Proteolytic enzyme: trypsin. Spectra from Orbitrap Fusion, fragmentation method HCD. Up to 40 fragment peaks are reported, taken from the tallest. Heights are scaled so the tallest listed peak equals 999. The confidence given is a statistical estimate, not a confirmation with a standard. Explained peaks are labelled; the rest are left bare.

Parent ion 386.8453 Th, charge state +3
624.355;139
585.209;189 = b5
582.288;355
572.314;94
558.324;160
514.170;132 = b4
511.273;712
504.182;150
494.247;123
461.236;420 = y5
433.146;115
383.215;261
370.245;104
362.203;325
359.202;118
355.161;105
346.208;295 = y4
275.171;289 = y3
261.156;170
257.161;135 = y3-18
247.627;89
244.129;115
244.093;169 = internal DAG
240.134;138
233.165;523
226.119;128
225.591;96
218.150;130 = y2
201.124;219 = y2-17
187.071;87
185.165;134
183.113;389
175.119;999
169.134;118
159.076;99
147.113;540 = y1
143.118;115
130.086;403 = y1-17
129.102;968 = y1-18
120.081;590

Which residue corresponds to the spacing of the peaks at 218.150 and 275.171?
The observed gap, 57.021, agrees with the residue mass of glycine (G), 57.021.

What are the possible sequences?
{"M(ox)NHDAIDAGAK": 0.99}

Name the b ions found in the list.
b4 and b5.

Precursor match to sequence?
Calc. m/z 386.8451, error +0.5 ppm.

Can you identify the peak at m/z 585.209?
Ion: b5. m/z: 585.209. Corresponds to the first 5 residues (MNHDA), charge 1+.

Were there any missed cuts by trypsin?
The peptide contains none.